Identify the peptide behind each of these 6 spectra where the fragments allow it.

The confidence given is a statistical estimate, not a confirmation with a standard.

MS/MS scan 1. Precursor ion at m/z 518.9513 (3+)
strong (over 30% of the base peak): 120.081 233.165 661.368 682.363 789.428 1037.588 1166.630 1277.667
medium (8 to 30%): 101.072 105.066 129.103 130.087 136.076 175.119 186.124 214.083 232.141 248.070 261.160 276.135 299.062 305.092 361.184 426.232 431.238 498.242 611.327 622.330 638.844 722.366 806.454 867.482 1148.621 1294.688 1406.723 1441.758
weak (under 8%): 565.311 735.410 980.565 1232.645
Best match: LFQEGLK(+57.02)ALHEGR (0.75)
Neutral mass: 1553.832 Da
Marked peaks: 101.072 Imm-Q, 120.081 Imm-F, 175.119 y1, 232.141 y2, 233.165 a2, 261.160 b2, 276.135 int(FQ), 361.184 y3, 498.242 y4, 611.327 y5, 638.844 y11-18^2, 682.363 y6, 867.482 y7, 980.565 y8, 1037.588 y9, 1148.621 y10-18, 1166.630 y10, 1277.667 y11-17, 1294.688 y11, 1441.758 y12

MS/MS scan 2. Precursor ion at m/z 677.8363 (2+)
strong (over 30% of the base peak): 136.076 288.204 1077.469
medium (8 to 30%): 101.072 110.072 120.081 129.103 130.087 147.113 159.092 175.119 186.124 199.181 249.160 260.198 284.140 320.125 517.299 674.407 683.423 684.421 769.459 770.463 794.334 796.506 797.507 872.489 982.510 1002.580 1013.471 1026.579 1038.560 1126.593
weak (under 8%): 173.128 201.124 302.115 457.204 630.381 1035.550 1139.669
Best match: (+27.99)-QYYNQIQELK (0.85)
Elemental formula: C61H91N15O20 | Intensity explained: 43% | Protein: Kinesin-like protein (Tb10.61.1750, Q388B7) | Residues: 478-487 | Neutral mass: 1353.658 Da | Stretches of unproven order: Q1-Y2, N4-Q5, Q7-E8
Marked peaks: 101.072 Imm-Q, 129.103 y1-18, 130.087 y1-17, 136.076 Imm-Y, 147.113 y1, 260.198 y2, 302.115 b2-18, 320.125 b2, 517.299 y4, 630.381 y5, 872.489 y7, 1035.550 y8, 1077.469 b8-18

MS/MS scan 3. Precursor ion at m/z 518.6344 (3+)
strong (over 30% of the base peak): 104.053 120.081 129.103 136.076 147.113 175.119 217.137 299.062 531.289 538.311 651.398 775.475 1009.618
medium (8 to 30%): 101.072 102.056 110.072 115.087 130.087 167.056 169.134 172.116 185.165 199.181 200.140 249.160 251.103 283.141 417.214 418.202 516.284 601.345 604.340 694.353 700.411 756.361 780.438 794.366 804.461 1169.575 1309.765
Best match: MLN(+0.98)GKPLVVNIAQR (0.50)
Neutral mass: 1552.881 Da
Marked peaks: 101.072 Imm-Q, 104.053 Imm-M, 175.119 y1, 217.137 a2, 601.345 y5, 700.411 y6, 1009.618 y9, 1309.765 y12

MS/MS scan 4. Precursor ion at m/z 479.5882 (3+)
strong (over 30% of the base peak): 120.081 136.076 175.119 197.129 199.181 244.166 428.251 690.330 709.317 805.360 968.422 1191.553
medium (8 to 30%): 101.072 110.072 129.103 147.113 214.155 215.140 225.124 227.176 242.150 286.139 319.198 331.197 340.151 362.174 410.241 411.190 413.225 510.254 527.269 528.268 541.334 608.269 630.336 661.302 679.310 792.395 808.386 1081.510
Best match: LLQLYDYNTHR isolated at M+1 (0.90)
Elemental formula: C65H98N18O19 | Intensity explained: 43% | Protein: ATP-dependent DEAD/H RNA helicase, putative (Tb03.48O8.220, Q582X2) | Residues: 1715-1725 | Neutral mass: 1435.743 Da (M+1 peak) | Stretches of unproven order: T9-H10
Marked peaks: 101.072 Imm-Q, 110.072 Imm-H, 136.076 Imm-Y, 175.119 y1, 199.181 a2, 227.176 b2, 413.225 y3, 527.269 y4, 528.268 y4 13C, 690.330 y5, 805.360 y6, 968.422 y7, 1081.510 y8, 1191.553 y9-18

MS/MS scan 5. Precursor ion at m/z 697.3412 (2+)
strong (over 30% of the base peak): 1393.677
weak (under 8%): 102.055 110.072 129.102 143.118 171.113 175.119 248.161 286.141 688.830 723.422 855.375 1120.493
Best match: C(+57.02)N(-17.03)RQEAIHQVR (0.25); alternatively C(+57.02)NRQ(-17.03)EAIHQVR (0.10)
The peaks do not settle the modification site.
Neutral mass: 1392.668 Da
Marked peaks under the best match: 102.055 Imm-E, 110.072 Imm-H, 175.119 y1, 688.830 precursor-17^2, 723.422 y6, 855.375 b7, 1120.493 b9, 1393.677 precursor

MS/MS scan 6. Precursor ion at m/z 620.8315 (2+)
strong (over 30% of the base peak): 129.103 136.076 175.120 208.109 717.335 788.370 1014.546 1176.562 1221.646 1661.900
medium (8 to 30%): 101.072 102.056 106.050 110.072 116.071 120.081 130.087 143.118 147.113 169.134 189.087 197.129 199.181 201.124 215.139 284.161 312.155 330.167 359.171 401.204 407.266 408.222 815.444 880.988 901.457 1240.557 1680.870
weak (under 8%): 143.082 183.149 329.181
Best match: QPIIAPNEMAR isolated at M+1 (0.99)
Elemental formula: C53H90N16O16S | Intensity explained: 30% | Protein: methionine--tRNA ligase (Tb10.70.6470, Q38C91) | Residues: 48-58 | Neutral mass: 1239.648 Da (M+1 peak) | Stretches of unproven order: Q1-P2, P6-A10
Marked peaks: 101.072 a1, 102.056 Imm-E, 175.120 y1, 208.109 b2-18, 359.171 y6^2, 717.335 y6, 788.370 y7, 901.457 y8, 1014.546 y9

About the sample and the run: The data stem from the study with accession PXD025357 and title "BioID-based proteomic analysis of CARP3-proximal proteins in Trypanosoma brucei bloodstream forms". Biological source: Trypanosoma brucei. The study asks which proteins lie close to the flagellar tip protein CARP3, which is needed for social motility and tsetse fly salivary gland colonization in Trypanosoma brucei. Proteolysis was carried out with trypsin. Mass spectrometer: Q Exactive. Charge deconvolution was applied to those fragments whose charge was readable.